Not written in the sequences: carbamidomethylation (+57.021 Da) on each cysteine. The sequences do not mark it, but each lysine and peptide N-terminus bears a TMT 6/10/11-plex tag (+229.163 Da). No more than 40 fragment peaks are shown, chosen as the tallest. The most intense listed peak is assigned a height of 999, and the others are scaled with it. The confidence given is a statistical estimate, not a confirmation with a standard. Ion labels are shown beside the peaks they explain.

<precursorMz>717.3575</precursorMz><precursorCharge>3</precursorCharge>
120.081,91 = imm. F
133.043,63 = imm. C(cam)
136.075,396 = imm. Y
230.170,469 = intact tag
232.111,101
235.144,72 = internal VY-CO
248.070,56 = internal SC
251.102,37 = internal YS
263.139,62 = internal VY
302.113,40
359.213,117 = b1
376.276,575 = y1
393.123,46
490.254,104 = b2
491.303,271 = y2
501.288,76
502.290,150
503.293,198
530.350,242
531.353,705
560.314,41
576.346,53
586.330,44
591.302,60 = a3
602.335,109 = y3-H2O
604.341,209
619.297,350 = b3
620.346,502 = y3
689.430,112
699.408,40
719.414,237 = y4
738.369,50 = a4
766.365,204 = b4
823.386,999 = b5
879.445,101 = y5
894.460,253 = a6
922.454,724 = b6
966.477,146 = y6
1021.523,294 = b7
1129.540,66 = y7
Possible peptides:
  EMEFGVVYSCVEDK [0.99]
PTMs: only the fixed ones
Bond coverage: 13 of 13
From protein: Inositol monophosphatase 1 (Impa1, P97697)
Protein's organism: Rattus norvegicus

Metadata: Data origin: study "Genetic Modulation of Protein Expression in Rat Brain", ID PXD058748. The sample originates from Rattus norvegicus. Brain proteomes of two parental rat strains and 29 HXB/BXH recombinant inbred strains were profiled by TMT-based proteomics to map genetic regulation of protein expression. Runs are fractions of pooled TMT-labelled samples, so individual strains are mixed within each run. Conditions of this sample: material: whole brain. Proteolysis was carried out with trypsin. Which instrument and fragmentation? Orbitrap Fusion and HCD.